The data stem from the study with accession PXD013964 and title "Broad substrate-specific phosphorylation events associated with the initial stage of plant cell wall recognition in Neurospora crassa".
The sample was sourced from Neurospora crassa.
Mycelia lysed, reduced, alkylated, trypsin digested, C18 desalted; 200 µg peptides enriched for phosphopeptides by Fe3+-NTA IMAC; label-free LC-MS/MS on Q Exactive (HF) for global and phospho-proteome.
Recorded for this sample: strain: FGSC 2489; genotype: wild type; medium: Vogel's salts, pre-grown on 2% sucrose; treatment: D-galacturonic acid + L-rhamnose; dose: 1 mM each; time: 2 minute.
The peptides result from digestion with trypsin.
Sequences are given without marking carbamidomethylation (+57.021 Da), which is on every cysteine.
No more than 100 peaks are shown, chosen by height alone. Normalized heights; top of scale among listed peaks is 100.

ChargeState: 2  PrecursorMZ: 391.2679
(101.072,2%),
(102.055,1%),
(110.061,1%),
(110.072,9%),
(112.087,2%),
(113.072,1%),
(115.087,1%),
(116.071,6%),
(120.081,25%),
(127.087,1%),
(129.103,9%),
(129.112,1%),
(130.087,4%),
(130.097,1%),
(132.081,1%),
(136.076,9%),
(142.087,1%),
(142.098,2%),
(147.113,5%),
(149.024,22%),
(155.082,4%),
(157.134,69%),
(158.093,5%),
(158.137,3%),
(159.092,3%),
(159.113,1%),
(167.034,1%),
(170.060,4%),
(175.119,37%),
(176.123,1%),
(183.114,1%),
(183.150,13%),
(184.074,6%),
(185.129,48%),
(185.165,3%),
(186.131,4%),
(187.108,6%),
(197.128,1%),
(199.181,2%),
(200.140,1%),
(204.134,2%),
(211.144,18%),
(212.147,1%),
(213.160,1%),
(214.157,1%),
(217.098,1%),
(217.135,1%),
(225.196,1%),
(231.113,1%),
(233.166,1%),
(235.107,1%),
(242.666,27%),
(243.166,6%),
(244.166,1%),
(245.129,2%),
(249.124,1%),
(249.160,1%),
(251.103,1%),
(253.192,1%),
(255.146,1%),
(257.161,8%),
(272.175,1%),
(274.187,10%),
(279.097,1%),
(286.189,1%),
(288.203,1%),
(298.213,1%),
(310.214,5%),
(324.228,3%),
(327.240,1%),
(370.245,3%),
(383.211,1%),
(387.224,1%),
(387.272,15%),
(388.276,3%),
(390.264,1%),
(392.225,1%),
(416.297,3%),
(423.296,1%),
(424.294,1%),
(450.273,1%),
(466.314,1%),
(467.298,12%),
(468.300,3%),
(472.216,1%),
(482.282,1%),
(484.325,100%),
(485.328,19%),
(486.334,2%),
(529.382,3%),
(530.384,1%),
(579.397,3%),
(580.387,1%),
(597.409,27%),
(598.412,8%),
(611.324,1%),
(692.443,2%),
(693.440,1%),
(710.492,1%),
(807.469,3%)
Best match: ALLPLVR (85%); AIIPLVR (15%)
The sequence fits with Ile and with Leu.
Elemental formula: C37H68N10O8 | Monoisotopic mass: 780.5222 Da | Error: -1.2 ppm | Share of listed intensity explained: 72% | Backbone bonds with an ion: 6 of 6 | Measured neutral mass: 780.521 Da
Explained peaks (best match):
imm(R-NH3): 112.087
imm(R): 129.112
a2: 157.134
y1-NH3: 158.093
a2 13C: 158.137
y1: 175.119
y1 13C: 176.123
int. LP-CO: 183.150
b2: 185.129
int. LV-CO: 185.165
b2 13C: 186.131
int. LP: 211.144
int. LP 13C: 212.147
int. LV: 213.160
y4 2+: 242.666
y4 2+ 13C: 243.166
y2-NH3: 257.161
y2: 274.187
b3: 298.213
int. PLV: 310.214
int. LLP: 324.228
y3-NH3: 370.245
y3: 387.272
y3 13C: 388.276
int. LPLV: 423.296
y4-H2O: 466.314
y4-NH3: 467.298
y4-NH3 13C: 468.300
y4: 484.325
y4 13C: 485.328
y4 13C2: 486.334
y5-NH3: 580.387
y5: 597.409
y5 13C: 598.412
y6: 710.492